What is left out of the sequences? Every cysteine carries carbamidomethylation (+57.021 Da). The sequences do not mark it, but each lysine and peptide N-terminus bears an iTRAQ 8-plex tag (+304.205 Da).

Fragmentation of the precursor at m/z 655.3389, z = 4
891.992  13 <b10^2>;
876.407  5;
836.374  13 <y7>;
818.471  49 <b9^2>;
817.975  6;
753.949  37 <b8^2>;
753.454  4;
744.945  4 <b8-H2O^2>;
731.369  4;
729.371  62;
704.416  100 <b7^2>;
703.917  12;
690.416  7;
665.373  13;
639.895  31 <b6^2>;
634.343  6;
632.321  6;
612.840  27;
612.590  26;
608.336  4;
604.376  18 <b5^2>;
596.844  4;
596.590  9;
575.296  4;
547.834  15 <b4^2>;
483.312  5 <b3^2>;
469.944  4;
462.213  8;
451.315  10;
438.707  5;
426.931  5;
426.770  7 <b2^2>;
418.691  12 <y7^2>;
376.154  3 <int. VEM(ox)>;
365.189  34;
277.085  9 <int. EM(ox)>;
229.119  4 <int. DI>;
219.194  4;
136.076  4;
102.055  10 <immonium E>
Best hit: KDIELAEVEM(ox)PGLM(diox)ACR - good
Modifications: oxidation on M10 and dioxidation on M14 | Elemental formula: C96[13C]14H188N28[15N]2O36S3 | Precursor error: -4.2 ppm | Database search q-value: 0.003 | Source protein: Adenosylhomocysteinase (PHATRDRAFT_18319, B7FT14) | Protein positions: 19-35 | Residues whose order the peaks leave open: K1-D2, P11-R17

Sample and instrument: The analysed material came from Phaeodactylum tricornutum. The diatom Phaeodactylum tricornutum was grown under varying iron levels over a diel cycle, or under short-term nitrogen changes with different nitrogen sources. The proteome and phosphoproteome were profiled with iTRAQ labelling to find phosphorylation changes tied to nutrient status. Sample conditions: material: cells. Enzyme used for proteolysis: trypsin. Acquisition was done on LTQ Orbitrap Velos.